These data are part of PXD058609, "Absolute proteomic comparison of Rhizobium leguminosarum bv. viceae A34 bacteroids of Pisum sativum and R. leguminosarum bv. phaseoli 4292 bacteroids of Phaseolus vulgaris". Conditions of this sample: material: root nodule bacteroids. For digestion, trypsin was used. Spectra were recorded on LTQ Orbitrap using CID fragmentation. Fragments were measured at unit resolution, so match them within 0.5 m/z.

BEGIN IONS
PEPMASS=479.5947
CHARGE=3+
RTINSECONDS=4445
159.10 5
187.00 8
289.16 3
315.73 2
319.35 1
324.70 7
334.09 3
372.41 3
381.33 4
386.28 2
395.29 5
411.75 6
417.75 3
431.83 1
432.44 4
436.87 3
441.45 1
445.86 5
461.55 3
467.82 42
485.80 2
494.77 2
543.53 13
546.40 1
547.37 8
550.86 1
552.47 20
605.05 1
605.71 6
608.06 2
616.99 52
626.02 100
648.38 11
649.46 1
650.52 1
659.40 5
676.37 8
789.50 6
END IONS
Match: DAFDKVLTDLKAT (secure, 99%)
Modifications: none | Precursor error: +4.5 ppm | Bond coverage: 7 of 12 | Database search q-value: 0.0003 | Order not fixed by the main ion series: D1-A2, D4-K5, L10-T13
Identified fragments: y4 (432.44); y5 (547.37); y6 (648.38); y7++ (381.33); y10++ (552.47); y11++ (626.02); b2 (187.00); b3 (334.09); b5++ (289.16); b6 (676.37); b7 (789.50); b7++ (395.29); b8++ (445.86); y6-H2O++ (315.73); y10-H2O++ (543.53); y11-H2O++ (616.99); b8-H2O++ (436.87); a2 (159.10); y6 isotope (649.46)